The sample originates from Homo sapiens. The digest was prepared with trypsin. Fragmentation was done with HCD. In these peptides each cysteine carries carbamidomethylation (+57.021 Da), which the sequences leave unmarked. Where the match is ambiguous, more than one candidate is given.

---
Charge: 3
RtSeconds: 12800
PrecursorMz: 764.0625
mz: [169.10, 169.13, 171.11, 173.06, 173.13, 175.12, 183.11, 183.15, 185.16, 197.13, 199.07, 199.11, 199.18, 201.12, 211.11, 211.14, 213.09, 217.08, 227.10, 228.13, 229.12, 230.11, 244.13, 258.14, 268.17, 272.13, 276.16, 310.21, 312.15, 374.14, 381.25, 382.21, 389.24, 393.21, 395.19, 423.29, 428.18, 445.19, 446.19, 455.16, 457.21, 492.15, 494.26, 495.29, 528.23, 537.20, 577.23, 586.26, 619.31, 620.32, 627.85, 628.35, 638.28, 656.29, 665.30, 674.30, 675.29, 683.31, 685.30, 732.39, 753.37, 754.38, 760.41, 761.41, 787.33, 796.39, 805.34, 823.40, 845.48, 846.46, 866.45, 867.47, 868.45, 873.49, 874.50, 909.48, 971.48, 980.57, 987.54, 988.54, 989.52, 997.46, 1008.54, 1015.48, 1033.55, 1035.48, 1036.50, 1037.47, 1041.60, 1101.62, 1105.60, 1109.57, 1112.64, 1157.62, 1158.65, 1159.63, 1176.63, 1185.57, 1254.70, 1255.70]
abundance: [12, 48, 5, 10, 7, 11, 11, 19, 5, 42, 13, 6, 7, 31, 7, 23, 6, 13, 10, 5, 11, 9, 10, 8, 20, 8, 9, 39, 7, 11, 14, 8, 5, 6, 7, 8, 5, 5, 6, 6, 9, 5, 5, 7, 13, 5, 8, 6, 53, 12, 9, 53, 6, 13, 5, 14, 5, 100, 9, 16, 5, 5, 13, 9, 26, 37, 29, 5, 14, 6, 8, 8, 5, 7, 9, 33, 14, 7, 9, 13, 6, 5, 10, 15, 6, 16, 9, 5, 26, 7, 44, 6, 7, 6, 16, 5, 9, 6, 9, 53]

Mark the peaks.
y3 +M[Oxidation]YK at 457.21, y4 +E at 586.26, y5 +P at 683.31, y6 +L at 796.39, y7 +I at 909.48, y8 +V at 1008.54, y9 +P at 1105.60, y10 +A at 1176.63, b2 +EV at 229.12, b4 +TD at 445.19, b6 +TQ at 674.30, b7 +M at 805.34, b9 +PL at 1015.48, b11 +VA at 1185.57, y3-CH4SO at 393.21, y5-CH4SO at 619.31, y5-H2O at 665.30, y6-CH4SO at 732.39, y7-CH4SO at 845.48, y9-CH4SO at 1041.60, y10-CH4SO at 1112.64, b2-H2O at 211.11, b3-H2O at 312.15, b5-H2O at 528.23, b6-H2O at 656.29, b7-H2O at 787.33, b9-H2O at 997.46, a2 at 201.12, internal VAP at 268.17, internal PLV at 310.21, internal PEM[Oxidation] at 374.14, internal PLVA at 381.25, internal PVIL at 423.29, internal TDTQ at 446.19, internal PEM[Oxidation]Y at 537.20

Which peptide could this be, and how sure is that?
EVTDTQMPLVAPVILPEM[Oxidation]YK
Estimated confidence: secure

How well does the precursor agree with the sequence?
Expected m/z 764.0618; deviation +0.9 ppm.

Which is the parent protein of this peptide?
Importin-9 (IPO9, Q96P70), residues 176 to 195.

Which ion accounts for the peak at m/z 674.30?
m/z 674.30 is labelled b6, which refers to the first 6 residues (EVTDTQ), charge 1+.